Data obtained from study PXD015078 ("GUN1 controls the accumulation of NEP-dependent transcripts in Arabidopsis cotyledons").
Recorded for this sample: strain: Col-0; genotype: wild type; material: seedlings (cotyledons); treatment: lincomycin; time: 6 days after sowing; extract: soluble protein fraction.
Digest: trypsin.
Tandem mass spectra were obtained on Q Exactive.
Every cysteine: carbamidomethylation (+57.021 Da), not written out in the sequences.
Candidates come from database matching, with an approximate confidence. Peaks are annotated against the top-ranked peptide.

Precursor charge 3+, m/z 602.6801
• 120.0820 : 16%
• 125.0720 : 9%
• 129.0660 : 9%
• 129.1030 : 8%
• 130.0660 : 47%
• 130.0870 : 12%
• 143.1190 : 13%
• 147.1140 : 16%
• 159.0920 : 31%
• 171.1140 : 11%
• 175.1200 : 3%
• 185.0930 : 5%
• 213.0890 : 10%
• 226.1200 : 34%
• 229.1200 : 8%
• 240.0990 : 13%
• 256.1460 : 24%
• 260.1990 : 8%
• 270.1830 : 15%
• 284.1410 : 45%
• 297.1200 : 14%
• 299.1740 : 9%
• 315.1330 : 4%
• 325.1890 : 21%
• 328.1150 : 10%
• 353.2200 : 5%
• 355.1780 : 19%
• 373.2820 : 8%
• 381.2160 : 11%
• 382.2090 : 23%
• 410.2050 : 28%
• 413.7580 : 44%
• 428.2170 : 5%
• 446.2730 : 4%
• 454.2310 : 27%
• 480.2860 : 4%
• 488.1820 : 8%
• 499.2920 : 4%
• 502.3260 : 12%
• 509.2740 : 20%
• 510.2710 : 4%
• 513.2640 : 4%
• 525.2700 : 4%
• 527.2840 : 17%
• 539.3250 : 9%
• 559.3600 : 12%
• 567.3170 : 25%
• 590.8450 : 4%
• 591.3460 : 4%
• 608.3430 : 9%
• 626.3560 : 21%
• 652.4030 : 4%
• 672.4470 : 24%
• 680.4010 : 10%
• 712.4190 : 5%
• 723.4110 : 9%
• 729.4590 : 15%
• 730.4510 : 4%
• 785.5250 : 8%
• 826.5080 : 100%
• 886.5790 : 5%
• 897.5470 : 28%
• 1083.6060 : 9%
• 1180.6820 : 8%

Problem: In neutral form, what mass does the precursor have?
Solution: 1805.018 Da, where the mass equals 3 times (m/z − 1.00728).

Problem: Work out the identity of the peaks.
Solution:
ion	m/z
y1 +K	147.1140
y2 +L	260.1990
y3 +L	373.2820
y4 +E	502.3260
y6 +QV	729.4590
y7 +P	826.5080
y7++	413.7580
y8 +A	897.5470
y10 +PW	1180.6820
y10++	590.8450
b3 +EQG	315.1330
b4 +I	428.2170
b5 +V	527.2840
b6 +V	626.3560
b7 +P	723.4110
y1-H2O	129.1030
y1-NH3	130.0870
b2-H2O	240.0990
b3-H2O	297.1200
b4-H2O	410.2050
b5-H2O	509.2740
b6-H2O	608.3430
a5	499.2920
int. GI-CO	143.1190
int. GI	171.1140
int. PQ	226.1200
int. VE	229.1200
int. PW-CO	256.1460
int. GIV	270.1830
int. PW	284.1410
int. QGI	299.1740
int. PQV	325.1890
int. PWA	355.1780
int. PQVE	454.2310
int. PQVEL	567.3170
int. PQVELL	680.4010
imm. W	159.0920
y10++ isotope	591.3460

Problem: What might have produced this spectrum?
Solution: EQGIVVPWAPQVELLK
Certainty: very high